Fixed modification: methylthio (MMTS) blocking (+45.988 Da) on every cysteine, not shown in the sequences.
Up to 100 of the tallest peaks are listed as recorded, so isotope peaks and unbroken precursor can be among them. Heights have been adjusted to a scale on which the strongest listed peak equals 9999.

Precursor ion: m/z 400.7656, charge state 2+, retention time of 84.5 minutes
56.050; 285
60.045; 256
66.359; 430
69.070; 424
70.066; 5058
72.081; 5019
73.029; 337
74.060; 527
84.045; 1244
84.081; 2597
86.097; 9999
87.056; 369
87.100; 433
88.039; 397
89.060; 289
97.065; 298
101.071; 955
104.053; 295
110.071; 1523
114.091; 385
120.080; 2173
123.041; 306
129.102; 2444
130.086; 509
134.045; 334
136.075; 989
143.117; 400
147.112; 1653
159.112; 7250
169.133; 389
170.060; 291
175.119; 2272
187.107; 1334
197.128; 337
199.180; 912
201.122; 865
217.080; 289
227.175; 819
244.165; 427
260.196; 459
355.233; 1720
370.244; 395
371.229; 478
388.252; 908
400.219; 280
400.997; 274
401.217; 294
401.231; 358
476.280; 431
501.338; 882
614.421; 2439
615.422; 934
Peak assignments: y1+ +K (147.11) | y2+ +L (260.20) | y3+ +Q (388.25) | y4+ +I (501.34) | y5+ +L (614.42) | b2+ +SV (187.11) | y1-H2O+ (129.10) | y1-NH3+ (130.09) | y3-H2O+ (370.24) | y3-NH3+ (371.23) | a1+ (60.05) | a2+ (159.11) | int LI-CO (199.18) | int LI (227.18) | int LIQ (355.23) | immonium V (72.08) | immonium Q-NH3 (84.05) | immonium K-NH3 (84.08) | immonium L/I (86.10) | immonium Q (101.07) | immonium L/I iso1 (87.10) | y5+ iso1 (615.42)
Best candidate: SVLIQLK
Estimated confidence: 99%
Elemental formula: C37H69N9O10 | Share of listed intensity explained: 67% | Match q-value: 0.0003 | Measured neutral mass: 799.517 Da

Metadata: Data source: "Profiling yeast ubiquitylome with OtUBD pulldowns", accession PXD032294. Material from Saccharomyces cerevisiae was analysed. Experimental condition: material: whole cell lysate, affinity pulldown eluate; medium: YPD; time: mid-exponential phase. Proteolysis: trypsin. The instrument was Q Exactive.